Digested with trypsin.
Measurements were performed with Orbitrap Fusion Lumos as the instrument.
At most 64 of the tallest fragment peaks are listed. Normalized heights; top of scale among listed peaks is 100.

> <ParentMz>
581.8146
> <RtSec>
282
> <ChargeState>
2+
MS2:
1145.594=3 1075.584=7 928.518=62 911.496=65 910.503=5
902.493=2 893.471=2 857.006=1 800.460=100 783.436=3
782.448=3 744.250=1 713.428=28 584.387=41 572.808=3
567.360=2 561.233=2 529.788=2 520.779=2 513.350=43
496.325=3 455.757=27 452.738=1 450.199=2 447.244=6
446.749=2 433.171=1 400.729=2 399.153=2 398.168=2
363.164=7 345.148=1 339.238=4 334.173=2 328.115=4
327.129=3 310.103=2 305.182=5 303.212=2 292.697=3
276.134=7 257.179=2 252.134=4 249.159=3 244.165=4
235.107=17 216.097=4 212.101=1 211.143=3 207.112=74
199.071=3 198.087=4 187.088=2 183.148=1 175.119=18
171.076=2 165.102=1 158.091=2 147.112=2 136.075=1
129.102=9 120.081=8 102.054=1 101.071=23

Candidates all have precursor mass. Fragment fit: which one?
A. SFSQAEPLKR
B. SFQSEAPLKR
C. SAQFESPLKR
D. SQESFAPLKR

Pick B, SFQSEAPLKR. Tally of matched b and y ions: 8 for A, 13 for B, 4 for C and 7 for D.

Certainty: confident
Annotation:
101.071	imm(Q)
102.054	imm(E)
120.081	imm(F)
158.091	y1-NH3
175.119	y1
183.148	internal PL-CO
198.087	internal QS-H2O
207.112	a2
211.143	internal PL
216.097	internal QS
235.107	b2
276.134	internal FQ
292.697	y5^2
303.212	y2
339.238	internal PLK
363.164	b3
400.729	y7^2
433.171	b4-NH3
450.199	b4
455.757	y8-H2O^2
496.325	y4-NH3
513.350	y4
529.788	y9-NH3^2
561.233	b5-H2O
567.360	y5-NH3
572.808	p-H2O^2
584.387	y5
713.428	y6
782.448	y7-H2O
783.436	y7-NH3
800.460	y7
910.503	y8-H2O
911.496	y8-NH3
928.518	y8
1075.584	y9